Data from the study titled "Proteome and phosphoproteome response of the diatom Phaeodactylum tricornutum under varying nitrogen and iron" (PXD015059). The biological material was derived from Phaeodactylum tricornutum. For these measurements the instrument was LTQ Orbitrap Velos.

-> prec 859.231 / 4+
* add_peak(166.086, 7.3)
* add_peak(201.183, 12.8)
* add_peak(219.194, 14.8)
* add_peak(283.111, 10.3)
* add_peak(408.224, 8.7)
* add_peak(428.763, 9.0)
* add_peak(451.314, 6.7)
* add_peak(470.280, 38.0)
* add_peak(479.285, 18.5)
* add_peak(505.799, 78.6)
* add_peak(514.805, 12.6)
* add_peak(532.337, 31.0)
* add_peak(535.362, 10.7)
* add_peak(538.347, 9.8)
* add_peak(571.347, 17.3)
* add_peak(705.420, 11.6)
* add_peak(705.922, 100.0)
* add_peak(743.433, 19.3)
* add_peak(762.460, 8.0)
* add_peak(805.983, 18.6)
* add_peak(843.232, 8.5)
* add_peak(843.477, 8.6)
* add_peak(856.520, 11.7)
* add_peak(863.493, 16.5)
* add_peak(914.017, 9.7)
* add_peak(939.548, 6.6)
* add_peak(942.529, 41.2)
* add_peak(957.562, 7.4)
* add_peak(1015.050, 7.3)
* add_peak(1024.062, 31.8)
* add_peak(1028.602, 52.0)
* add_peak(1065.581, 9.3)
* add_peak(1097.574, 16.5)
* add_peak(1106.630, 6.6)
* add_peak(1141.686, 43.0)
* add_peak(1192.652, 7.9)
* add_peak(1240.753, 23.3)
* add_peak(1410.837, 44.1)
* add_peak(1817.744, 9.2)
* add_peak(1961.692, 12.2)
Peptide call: [+304.2054]-NLPNLTALVM[+15.9949]YGTDSIPEDVK[+304.2054]SK[+304.2054] [secure]
Modified residues: an iTRAQ 8-plex tag on the N-terminus, oxidation on M10, an iTRAQ 8-plex tag on K21 and an iTRAQ 8-plex tag on K23
Theoretical neutral mass: 3432.8942 Da
Intensity explained: 66%
Order taken from the database: N1-L2, P3-N4, P17-D19, V20-K21
Interpreted peaks: {"451.314": "y1+", "532.337": "b2+", "535.362": "y4++", "538.347": "y2+", "705.922": "y7++", "743.433": "b4+", "762.460": "y8++", "805.983": "y9++", "843.232": "p-CH4SO++++", "843.477": "p-CH4SO++++ 13C", "856.520": "b5+", "863.493": "y10++", "914.017": "y11++", "939.548": "b6-H2O+", "942.529": "y12++", "957.562": "b6+", "1015.050": "y13-H2O++", "1024.062": "y13++", "1028.602": "b7+", "1065.581": "y14-CH4SO++", "1097.574": "y14++", "1141.686": "b8+", "1240.753": "b9+", "1410.837": "y7+"}